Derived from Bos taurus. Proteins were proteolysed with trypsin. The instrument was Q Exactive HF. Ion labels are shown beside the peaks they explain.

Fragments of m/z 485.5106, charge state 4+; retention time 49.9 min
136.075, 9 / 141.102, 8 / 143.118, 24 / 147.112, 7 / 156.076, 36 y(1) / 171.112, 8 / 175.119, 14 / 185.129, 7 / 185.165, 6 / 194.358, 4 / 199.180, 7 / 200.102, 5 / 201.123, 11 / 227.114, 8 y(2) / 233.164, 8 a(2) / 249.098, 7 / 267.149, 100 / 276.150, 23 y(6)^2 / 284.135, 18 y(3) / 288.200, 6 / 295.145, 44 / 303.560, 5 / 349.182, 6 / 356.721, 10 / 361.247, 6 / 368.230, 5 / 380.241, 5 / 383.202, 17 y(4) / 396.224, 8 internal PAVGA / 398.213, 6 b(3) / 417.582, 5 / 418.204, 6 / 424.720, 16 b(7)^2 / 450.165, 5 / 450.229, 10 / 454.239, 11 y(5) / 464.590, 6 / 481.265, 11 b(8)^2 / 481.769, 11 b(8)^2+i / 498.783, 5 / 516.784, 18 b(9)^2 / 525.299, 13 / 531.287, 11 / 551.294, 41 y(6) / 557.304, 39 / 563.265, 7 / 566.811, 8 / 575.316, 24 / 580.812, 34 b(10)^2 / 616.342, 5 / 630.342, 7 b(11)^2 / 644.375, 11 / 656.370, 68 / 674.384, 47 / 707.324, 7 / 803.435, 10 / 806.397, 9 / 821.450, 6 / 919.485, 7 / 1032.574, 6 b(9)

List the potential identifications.
IFHEALHLAQVEPAVGAH - very strong

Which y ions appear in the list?
y1, y2, y3, y4, y5 and y6.

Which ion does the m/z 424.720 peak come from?
The annotation at m/z 424.720 is b(7)^2, which stands for the first 7 residues (IFHEALH), charge 2+.